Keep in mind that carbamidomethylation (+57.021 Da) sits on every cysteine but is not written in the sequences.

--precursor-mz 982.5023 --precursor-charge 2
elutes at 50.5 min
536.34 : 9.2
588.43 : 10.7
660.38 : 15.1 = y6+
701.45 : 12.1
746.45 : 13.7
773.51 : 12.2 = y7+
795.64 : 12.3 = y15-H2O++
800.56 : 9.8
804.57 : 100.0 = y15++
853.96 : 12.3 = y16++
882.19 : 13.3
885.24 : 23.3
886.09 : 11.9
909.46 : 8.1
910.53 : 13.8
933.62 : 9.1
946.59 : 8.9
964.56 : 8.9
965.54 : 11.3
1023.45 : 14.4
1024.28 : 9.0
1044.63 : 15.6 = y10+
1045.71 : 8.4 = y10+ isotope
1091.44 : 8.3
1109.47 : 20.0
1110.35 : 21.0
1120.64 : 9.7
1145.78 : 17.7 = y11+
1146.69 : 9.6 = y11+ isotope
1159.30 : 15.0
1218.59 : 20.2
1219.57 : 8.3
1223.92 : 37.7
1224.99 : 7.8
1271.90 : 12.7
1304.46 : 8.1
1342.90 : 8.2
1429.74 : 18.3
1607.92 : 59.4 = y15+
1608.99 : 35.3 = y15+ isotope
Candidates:
#1 GISVPDSYTGDVILLDGSR 0.90
Elemental formula: C85H138N22O31
Precursor error: +0.1 ppm
Precursor neutral mass: 1962.990 Da
Termini: one end was not made by the enzyme
Residues whose order the peaks leave open: G1-S3, P5-Y8, G10-V12, L14-R19

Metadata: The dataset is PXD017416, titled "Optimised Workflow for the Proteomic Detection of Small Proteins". This one is from Bacillus subtilis subsp. subtilis str. 168. The sample: strain: 168 trp+; material: cells (intracellular proteins); extract: Arg-C digest; method: LTQ Orbitrap Elite, CID. Fragmentation type: CID. Fragment tolerance: 0.5 m/z.